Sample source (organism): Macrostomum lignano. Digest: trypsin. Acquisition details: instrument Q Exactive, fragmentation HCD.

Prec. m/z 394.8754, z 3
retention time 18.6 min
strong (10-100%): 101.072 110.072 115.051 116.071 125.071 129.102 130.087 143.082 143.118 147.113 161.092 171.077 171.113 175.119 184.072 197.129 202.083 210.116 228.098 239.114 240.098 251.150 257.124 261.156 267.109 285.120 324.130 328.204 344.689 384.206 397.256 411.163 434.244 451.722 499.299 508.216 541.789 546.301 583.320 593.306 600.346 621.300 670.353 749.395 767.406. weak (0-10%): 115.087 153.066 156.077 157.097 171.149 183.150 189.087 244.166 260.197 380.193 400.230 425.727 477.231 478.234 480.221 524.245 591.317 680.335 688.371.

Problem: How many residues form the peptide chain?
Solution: The peptide is 12 residues long.

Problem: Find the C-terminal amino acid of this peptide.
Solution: Residue: lysine (K).

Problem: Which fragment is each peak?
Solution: 147.113 y1; 260.197 y2; 397.256 y3; 583.320 y5; 670.353 y6; 767.406 y7; 384.206 y7++; 171.113 b2; 129.102 y1-H2O; 130.087 y1-NH3; 749.395 y7-H2O; 425.727 y8-H2O++; 143.118 a2; 184.072 int GGS-H2O; 202.083 int GGS; 324.130 int GEH; 380.193 int EHI; 411.163 int SGEH; 508.216 int PSGEH; 621.300 int PSGEHI; 110.072 immonium H

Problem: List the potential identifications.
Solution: IGGSTPSGEHIK
Probability: 99%
Alternatives: n/a

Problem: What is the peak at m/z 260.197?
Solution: m/z 260.197 = y2; the last 2 residues (IK), charge 1+.

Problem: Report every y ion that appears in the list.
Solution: y1, y2, y3, y5, y6 and y7.

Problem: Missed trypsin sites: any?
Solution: There are none.